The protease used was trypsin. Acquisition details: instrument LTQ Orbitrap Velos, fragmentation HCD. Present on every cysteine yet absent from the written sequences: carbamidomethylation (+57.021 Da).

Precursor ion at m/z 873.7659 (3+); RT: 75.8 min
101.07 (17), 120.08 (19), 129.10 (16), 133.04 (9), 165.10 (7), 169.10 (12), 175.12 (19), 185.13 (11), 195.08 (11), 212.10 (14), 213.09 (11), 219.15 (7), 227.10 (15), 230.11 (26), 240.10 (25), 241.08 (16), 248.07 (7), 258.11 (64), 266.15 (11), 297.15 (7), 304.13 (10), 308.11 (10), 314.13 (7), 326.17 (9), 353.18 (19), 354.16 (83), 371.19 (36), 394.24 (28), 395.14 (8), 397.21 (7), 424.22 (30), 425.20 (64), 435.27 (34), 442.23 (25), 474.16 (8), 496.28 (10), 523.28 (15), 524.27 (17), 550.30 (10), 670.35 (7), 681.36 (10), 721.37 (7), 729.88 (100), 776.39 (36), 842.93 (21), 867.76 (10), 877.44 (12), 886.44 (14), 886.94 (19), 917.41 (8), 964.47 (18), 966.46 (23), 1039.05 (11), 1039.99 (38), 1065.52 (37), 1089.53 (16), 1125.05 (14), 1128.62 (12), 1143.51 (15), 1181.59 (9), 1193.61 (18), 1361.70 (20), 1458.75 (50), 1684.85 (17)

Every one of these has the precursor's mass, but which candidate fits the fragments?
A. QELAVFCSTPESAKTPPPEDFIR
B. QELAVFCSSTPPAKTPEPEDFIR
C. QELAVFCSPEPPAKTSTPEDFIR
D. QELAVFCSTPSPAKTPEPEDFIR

Option C: QELAVFCSPEPPAKTSTPEDFIR. Ion matches (b and y): 15 for A, 15 for B, 23 for C and 15 for D.

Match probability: 0.99
Fragment assignments: 175.12 y1+, 435.27 y3+, 550.30 y4+, 776.39 y6+, 877.44 y7+, 964.47 y8+, 1065.52 y9+, 1193.61 y10+, 1361.70 y12+, 681.36 y12++, 1458.75 y13+, 729.88 y13++, 1684.85 y15+, 842.93 y15++, 886.44 y16++, 966.46 y17++, 1039.99 y18++, 1089.53 y19++, 1125.05 y20++, 1181.59 y21++, 258.11 b2+, 371.19 b3+, 442.23 b4+, 721.37 y13-NH3++, 240.10 b2-H2O+, 241.08 b2-NH3+, 353.18 b3-H2O+, 354.16 b3-NH3+, 424.22 b4-H2O+, 425.20 b4-NH3+, 523.28 b5-H2O+, 524.27 b5-NH3+, 670.35 b6-H2O+, 917.41 b8-H2O+, 1143.51 b10-H2O+, 101.07 a1+, 230.11 a2+, 867.76 parent-H2O+++, 169.10 internal PA, 185.13 internal LA, 227.10 internal PE, 248.07 internal CS, 266.15 internal PPA, 308.11 internal FC, 314.13 internal SPE, 394.24 internal PPAK, 395.14 internal FCS, 474.16 internal CSPE, 120.08 immonium F, 133.04 immonium C(cam), 886.94 y16++ isotope